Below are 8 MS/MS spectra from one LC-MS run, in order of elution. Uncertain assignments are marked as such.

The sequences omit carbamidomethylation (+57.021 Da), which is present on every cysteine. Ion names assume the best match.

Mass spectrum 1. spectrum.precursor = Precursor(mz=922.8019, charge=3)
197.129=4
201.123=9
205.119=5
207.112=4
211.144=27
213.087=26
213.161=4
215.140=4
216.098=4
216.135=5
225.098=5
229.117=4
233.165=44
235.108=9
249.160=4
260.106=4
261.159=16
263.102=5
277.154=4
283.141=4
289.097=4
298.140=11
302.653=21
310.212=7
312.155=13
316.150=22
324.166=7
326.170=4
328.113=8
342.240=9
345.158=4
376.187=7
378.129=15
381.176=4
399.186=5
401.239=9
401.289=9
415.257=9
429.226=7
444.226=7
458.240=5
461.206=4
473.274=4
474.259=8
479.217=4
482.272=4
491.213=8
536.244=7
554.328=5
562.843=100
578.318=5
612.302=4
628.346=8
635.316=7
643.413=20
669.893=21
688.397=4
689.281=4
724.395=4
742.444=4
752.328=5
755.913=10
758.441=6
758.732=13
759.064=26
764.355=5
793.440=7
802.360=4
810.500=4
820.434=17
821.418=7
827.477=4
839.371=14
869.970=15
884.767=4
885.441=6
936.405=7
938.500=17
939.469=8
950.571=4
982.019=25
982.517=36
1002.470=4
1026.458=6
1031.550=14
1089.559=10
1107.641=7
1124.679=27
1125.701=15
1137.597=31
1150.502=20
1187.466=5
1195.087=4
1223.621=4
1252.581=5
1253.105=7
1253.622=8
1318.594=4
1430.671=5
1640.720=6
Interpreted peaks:
- VE-CO internal, 201.123
- PI internal, 211.144
- DP internal, 213.087
- SH internal, 225.098
- VE internal, 229.117
- a2+, 233.165
- FD-CO internal, 235.108
- b2+, 261.159
- FD internal, 263.102
- PDV internal, 312.155
- VSH internal, 324.166
- DPI internal, 326.170
- DDP internal, 328.113
- b3+, 376.187
- FDD internal, 378.129
- PDVS internal, 399.186
- y3+, 401.289
- DPIR internal, 482.272
- b4+, 491.213
- PDVSH internal, 536.244
- y9-NH3++, 554.328
- y9++, 562.843
- PDVSHV internal, 635.316
- y5+, 643.413
- y11++, 669.893
- PIRDLE internal, 724.395
- y13++, 755.913
- y6+, 758.441
- b7+, 802.360
- y14++, 820.434
- y15++, 869.970
- y16++, 938.500
- y17++, 982.019
- y17++ isotope, 982.517
- b9+, 1026.458
- y18++, 1031.550
- y9-NH3+, 1107.641
- y9+, 1124.679
- y20++, 1137.597
- b15+, 1640.720
Plausible peptides:
- IFDDPDVSHVEGDVDPIRDLEIIR with an M+2 precursor (confident, 99%)

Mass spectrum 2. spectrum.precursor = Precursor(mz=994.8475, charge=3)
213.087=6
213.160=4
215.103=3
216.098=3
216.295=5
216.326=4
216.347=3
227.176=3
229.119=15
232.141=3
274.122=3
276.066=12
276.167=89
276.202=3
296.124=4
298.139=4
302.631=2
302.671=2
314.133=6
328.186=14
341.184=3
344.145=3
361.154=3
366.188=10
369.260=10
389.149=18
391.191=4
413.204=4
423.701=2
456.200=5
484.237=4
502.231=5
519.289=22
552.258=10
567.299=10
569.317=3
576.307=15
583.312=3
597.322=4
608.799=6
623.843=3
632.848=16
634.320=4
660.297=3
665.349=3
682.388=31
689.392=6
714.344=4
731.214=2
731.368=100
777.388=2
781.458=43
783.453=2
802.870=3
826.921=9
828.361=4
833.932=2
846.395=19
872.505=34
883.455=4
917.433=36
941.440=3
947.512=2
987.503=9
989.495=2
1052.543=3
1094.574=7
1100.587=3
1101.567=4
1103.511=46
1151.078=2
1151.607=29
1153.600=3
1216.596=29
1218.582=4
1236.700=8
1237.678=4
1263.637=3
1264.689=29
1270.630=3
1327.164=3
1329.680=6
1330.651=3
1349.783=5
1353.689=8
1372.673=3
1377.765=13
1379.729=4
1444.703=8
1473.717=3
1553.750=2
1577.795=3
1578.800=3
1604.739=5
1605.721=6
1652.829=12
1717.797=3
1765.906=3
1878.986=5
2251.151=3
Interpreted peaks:
- PD internal, 213.087
- b2+, 213.160
- DV internal, 215.103
- LL internal, 227.176
- DI internal, 229.119
- LC internal, 274.122
- CD internal, 276.066
- y2+, 276.167
- PTD-H2O internal, 296.124
- PTD internal, 314.133
- PDK internal, 341.184
- y6++, 366.188
- b3+, 369.260
- LCD internal, 389.149
- y3+, 391.191
- PTDV internal, 413.204
- y7++, 423.701
- PDTGL internal, 484.237
- LLCD internal, 502.231
- y4+, 519.289
- y9++, 552.258
- b11-H2O++, 567.299
- b11++, 576.307
- PDTGLL internal, 597.322
- y10++, 608.799
- b12-H2O++, 623.843
- b12++, 632.848
- y5+, 634.320
- y11++, 665.349
- b6+, 682.388
- b13++, 689.392
- y6-NH3+, 714.344
- y6+, 731.368
- b7+, 781.458
- y13++, 802.870
- b15++, 826.921
- y7+, 846.395
- b16++, 883.455
- y8+, 917.433
- b10+, 1094.574
- y9+, 1103.511
- b11+, 1151.607
- y10+, 1216.596
- a12+, 1236.700
- b12+, 1264.689
- y11+, 1329.680
- a13+, 1349.783
- b24++, 1353.689
- b13+, 1377.765
- y12+, 1444.703
- y13+, 1604.739
- b15+, 1652.829
- b16+, 1765.906
- b17+, 1878.986
- b20+, 2251.151
Plausible peptides:
- VLRPTDVPDTGLLCDILWADPDKDTR with an M+1 precursor (fairly confident, 90%)

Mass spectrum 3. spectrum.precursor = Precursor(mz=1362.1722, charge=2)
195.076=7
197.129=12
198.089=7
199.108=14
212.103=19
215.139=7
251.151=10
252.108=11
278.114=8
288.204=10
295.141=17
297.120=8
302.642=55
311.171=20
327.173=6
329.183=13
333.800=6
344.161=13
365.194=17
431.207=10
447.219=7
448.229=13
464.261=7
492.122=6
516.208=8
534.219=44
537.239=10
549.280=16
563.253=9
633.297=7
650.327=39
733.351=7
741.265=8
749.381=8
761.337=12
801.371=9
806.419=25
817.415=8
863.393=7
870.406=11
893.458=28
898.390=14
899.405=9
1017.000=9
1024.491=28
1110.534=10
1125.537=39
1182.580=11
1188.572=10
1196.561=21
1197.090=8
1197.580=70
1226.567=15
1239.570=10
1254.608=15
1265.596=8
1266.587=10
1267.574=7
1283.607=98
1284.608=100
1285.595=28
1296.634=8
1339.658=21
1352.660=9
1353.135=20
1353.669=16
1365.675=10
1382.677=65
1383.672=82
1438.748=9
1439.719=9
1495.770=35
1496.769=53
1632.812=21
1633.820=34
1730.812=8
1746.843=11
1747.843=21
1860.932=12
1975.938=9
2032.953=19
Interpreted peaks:
- b2-H2O+, 197.129
- PT internal, 199.108
- NP internal, 212.103
- b2+, 215.139
- HL internal, 251.151
- y2+, 288.204
- b3-H2O+, 311.171
- b3+, 329.183
- y3-NH3+, 431.207
- y3+, 448.229
- PTYGD internal, 534.219
- y4+, 549.280
- y5-NH3+, 633.297
- y5+, 650.327
- y7+, 806.419
- y8+, 893.458
- y19++, 1017.000
- y9+, 1024.491
- y10+, 1125.537
- y22-H2O++, 1188.572
- y11+, 1196.561
- y22++, 1197.580
- y23++, 1254.608
- y12-H2O+, 1265.596
- y12-NH3+, 1266.587
- y12+, 1283.607
- y12+ isotope, 1284.608
- parent-H2O++, 1352.660
- parent-NH3++, 1353.135
- y13-NH3+, 1365.675
- y13+, 1382.677
- y13+ isotope, 1383.672
- b13+, 1439.719
- y14+, 1495.770
- y14+ isotope, 1496.769
- y15+, 1632.812
- y15+ isotope, 1633.820
- y16-NH3+, 1730.812
- y16+, 1747.843
- y17+, 1860.932
- y18+, 1975.938
- y19+, 2032.953
Plausible peptides:
- LTNPTYGDLN[Deamidated]HLVSATMSGVTTCLR with an M+1 precursor (fairly confident, 85%)

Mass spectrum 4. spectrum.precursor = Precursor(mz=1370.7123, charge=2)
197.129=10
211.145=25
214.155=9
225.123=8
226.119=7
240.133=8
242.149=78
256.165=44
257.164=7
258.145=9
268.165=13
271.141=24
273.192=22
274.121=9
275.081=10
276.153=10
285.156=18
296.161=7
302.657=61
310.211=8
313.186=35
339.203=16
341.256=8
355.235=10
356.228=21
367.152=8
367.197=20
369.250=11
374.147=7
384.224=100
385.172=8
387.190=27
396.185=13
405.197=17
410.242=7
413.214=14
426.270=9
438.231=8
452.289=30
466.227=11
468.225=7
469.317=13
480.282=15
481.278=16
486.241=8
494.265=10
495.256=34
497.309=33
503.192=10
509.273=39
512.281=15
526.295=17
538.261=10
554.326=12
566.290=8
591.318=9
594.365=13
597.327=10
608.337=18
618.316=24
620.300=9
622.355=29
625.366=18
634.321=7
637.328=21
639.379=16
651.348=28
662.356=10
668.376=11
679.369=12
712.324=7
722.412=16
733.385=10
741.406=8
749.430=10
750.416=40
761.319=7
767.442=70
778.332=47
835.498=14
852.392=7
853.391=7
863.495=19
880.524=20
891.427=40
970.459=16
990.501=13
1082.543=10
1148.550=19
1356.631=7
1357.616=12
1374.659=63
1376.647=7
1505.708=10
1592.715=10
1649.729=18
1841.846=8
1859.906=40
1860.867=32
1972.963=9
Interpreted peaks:
- LP internal, 211.145
- LQ-CO internal, 214.155
- LQ internal, 242.149
- b3+, 256.165
- y2-H2O+, 258.145
- PLG internal, 268.165
- GNV internal, 271.141
- IC internal, 274.121
- CN internal, 275.081
- y2+, 276.153
- IGN internal, 285.156
- VLP internal, 310.211
- ALQ internal, 313.186
- LQI internal, 355.235
- a4+, 356.228
- b4-NH3+, 367.197
- CNV internal, 374.147
- b4+, 384.224
- PEGT internal, 385.172
- y3-H2O+, 387.190
- y3+, 405.197
- QIGN internal, 413.214
- ALQI internal, 426.270
- a5+, 469.317
- b5-NH3+, 480.282
- PLGSM internal, 486.241
- b5+, 497.309
- CNVE internal, 503.192
- b6+, 554.326
- PEGTVI internal, 597.327
- y5+, 618.316
- b7-NH3+, 651.348
- b7+, 668.376
- b8-H2O+, 749.430
- b8-NH3+, 750.416
- y6-NH3+, 761.319
- b8+, 767.442
- y6+, 778.332
- b9-NH3+, 863.495
- b9+, 880.524
- y7+, 891.427
- y8+, 990.501
- y10+, 1148.550
- y12-H2O+, 1356.631
- y12-NH3+, 1357.616
- y12+, 1374.659
- y13+, 1505.708
- y14+, 1592.715
- y15+, 1649.729
- y17-H2O+, 1841.846
- y17+, 1859.906
- y18+, 1972.963
Plausible peptides:
- AALQIGNVLPLGSMPEGTVICNVEEK with an M+1 precursor (confident, 99%)

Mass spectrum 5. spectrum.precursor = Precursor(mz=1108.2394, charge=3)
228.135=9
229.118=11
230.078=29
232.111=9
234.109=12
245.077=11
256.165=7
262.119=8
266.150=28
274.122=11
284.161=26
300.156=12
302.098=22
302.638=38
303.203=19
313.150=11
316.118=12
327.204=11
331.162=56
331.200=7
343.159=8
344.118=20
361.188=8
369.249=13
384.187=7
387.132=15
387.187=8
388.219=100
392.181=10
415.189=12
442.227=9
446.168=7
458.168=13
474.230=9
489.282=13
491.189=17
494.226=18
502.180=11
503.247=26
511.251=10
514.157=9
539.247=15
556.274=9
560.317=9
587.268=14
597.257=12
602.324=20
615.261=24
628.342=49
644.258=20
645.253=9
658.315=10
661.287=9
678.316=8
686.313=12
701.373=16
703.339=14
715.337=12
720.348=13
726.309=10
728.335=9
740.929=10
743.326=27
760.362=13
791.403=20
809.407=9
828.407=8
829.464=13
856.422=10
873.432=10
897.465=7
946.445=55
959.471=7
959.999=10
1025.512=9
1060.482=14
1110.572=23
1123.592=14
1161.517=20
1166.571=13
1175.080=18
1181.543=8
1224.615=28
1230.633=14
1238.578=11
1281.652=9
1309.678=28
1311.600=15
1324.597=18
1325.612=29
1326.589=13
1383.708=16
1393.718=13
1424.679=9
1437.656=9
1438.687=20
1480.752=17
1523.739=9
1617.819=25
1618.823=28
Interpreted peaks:
- EGL internal, 300.156
- b3+, 327.204
- y3+, 331.200
- IND internal, 343.159
- NDN internal, 344.118
- y4+, 388.219
- b4+, 442.227
- NDNF internal, 491.189
- y5+, 503.247
- b5-NH3+, 539.247
- b5+, 556.274
- y6+, 602.324
- b6-NH3+, 686.313
- y7+, 701.373
- b6+, 703.339
- b7-NH3+, 743.326
- b7+, 760.362
- y15++, 809.407
- y8+, 829.464
- b8-NH3+, 856.422
- b8+, 873.432
- y18++, 959.999
- y19++, 1025.512
- y21++, 1110.572
- y22-NH3++, 1166.571
- y22++, 1175.080
- y23++, 1224.615
- y25++, 1309.678
- y13+, 1393.718
- y14+, 1480.752
- y15+, 1617.819
- y15+ isotope, 1618.823
Plausible peptides:
- VINDNFGIVEGLMTTVHSYTATQKVVDGPSK with an M+2 precursor (confident, 99%)

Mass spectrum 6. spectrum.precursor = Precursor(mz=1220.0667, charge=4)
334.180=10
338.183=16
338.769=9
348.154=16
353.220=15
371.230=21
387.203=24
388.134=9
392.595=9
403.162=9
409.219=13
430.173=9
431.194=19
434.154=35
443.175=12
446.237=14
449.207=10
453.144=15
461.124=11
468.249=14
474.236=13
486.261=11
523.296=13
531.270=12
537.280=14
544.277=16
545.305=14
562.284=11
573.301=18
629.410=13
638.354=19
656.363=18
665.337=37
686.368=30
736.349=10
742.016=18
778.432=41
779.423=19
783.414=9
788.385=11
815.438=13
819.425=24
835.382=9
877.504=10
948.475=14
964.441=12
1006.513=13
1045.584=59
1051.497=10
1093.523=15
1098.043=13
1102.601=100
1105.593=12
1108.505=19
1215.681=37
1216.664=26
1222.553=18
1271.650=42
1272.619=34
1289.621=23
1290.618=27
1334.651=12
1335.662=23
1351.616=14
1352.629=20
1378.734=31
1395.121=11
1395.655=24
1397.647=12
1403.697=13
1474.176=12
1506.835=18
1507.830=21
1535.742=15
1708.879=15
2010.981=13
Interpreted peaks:
- GLY internal, 334.180
- y2+, 338.183
- PSY internal, 348.154
- b3-H2O+, 353.220
- b3+, 371.230
- y3+, 409.219
- CLC internal, 434.154
- DGLY internal, 449.207
- YEC internal, 453.144
- b4-H2O+, 468.249
- b4+, 486.261
- y9++, 523.296
- y4+, 537.280
- b6-H2O+, 638.354
- b6+, 656.363
- y5+, 665.337
- y6+, 778.432
- b7+, 819.425
- y7+, 877.504
- b8+, 948.475
- b15++, 964.441
- y9+, 1045.584
- y18++, 1098.043
- y10+, 1102.601
- b9+, 1108.505
- y11+, 1215.681
- y21++, 1271.650
- b11+, 1334.651
- b11+ isotope, 1335.662
- y33+++, 1352.629
- y12+, 1378.734
- y25++, 1474.176
- y13+, 1506.835
- y13+ isotope, 1507.830
- y15+, 1708.879
Plausible peptides:
- EKIDGLYECILCLCCSASCPSYWWNSDKYLGPAVLQQAYR with an M+3 precursor (confident, 98%)

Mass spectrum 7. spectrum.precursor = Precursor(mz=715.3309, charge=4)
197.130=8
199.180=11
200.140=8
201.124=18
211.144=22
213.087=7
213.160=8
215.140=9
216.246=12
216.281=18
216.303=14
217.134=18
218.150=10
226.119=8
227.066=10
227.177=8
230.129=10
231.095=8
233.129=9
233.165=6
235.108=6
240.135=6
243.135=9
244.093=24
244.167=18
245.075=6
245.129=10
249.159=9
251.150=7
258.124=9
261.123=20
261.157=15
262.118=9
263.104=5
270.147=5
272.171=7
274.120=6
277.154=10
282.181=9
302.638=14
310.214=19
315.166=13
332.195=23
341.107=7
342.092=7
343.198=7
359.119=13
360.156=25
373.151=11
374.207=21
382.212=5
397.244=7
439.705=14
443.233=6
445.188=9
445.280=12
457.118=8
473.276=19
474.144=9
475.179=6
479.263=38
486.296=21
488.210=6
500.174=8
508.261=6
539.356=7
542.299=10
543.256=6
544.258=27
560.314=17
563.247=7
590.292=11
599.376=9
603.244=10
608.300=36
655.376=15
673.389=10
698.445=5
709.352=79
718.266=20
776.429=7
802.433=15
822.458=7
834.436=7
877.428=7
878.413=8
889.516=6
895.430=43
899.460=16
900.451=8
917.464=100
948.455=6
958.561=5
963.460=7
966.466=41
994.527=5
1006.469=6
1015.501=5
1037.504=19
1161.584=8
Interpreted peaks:
- y2-H2O+, 200.140
- y2-NH3+, 201.124
- PI internal, 211.144
- DP internal, 213.087
- IV internal, 213.160
- IE-CO internal, 215.140
- PF-CO internal, 217.134
- y2+, 218.150
- ED-H2O internal, 227.066
- WA-CO internal, 230.129
- TE internal, 231.095
- a2+, 233.129
- FD-CO internal, 235.108
- y4++, 240.135
- IE internal, 243.135
- DQ internal, 244.093
- ED internal, 245.075
- PF internal, 245.129
- WA internal, 258.124
- b2+, 261.123
- FN internal, 262.118
- FD internal, 263.104
- PIV internal, 310.214
- y3-NH3+, 315.166
- y3+, 332.195
- DQD internal, 359.119
- DPF internal, 360.156
- DWA internal, 373.151
- b3+, 374.207
- PIVS internal, 397.244
- y7-NH3++, 439.705
- a4+, 445.280
- b4+, 473.276
- DQDD internal, 474.144
- DPFD internal, 475.179
- y4+, 479.263
- PFDQ internal, 488.210
- b5-H2O+, 542.299
- b5+, 560.314
- y5-H2O+, 590.292
- PFDQD internal, 603.244
- y5+, 608.300
- b6-H2O+, 655.376
- b6+, 673.389
- y6+, 709.352
- PFDQDD internal, 718.266
- b7+, 802.433
- y7-H2O+, 877.428
- y7-NH3+, 878.413
- y7+, 895.430
- b8-H2O+, 899.460
- b8+, 917.464
- y8-H2O+, 948.455
- y8+, 966.466
- y9+, 1037.504
- b10+, 1161.584
Plausible peptides:
- YPIVSIEDPFDQDDWAAWTEFNAK with an M+1 precursor (confident, 98%)

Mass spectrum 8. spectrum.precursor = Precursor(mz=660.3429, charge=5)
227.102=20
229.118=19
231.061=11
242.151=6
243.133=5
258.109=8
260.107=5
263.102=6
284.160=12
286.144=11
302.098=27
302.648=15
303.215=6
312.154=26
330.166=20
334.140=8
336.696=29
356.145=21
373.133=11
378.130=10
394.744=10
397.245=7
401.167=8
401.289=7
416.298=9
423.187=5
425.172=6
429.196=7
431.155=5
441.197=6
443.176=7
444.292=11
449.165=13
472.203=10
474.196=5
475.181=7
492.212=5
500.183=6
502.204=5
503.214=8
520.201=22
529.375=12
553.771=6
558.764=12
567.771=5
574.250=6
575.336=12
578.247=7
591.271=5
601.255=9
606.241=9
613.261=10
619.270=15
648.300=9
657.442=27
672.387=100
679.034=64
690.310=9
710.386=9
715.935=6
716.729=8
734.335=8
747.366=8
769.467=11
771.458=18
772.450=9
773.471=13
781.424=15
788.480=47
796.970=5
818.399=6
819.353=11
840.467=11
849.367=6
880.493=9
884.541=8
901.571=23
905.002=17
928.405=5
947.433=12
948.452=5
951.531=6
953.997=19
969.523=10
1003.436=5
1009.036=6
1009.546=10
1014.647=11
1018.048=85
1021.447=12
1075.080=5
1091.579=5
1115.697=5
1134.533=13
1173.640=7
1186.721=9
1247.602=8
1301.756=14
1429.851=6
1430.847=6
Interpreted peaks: no assignments
Plausible peptides: none found

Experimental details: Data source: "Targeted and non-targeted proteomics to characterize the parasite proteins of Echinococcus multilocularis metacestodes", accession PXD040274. Organism: Echinococcus multilocularis. The enzyme used for digestion was trypsin. Spectra were acquired by HCD fragmentation.